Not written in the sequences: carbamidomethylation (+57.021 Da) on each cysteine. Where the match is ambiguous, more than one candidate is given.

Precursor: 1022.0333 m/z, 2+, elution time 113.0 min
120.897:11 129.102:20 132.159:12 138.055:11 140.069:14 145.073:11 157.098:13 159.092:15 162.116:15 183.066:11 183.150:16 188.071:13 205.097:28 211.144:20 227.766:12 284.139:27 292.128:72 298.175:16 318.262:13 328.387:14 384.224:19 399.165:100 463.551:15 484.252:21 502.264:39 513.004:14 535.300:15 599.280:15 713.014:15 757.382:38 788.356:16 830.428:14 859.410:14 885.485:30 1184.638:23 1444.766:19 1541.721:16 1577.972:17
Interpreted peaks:
159.092 → imm W
205.097 → y1
292.128 → y2
298.175 → b3
384.224 → int. KPSA
399.165 → int. PWD
484.252 → b4
502.264 → y4
599.280 → b5
757.382 → y7
788.356 → int. PWDLFE
885.485 → y8
1184.638 → y11
1444.766 → y13
Proposed sequence: ISPWDLFEGLKPSAPLSW, 0.98
Mods: none | Elemental formula: C99H143N21O26 | Theoretical neutral mass: 2042.0513 Da | Precursor error: +0.4 ppm | Explained intensity: 56% | Bonds covered: 9 of 17 | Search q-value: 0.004 | Source protein: Mediator of RNA polymerase II transcription subunit 12 (MED12, Q93074) | Protein's organism: Homo sapiens | Measured neutral mass: 2042.052 Da

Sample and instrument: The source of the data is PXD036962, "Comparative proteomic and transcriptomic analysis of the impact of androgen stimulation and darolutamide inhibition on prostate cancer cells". In terms of species, the sample is from Homo sapiens. Experimental condition: strain: VCaP; material: prostate cancer cell line. The proteins underwent trypsin digestion. Mass spectrometer: Q Exactive Plus. Fragmentation method: HCD.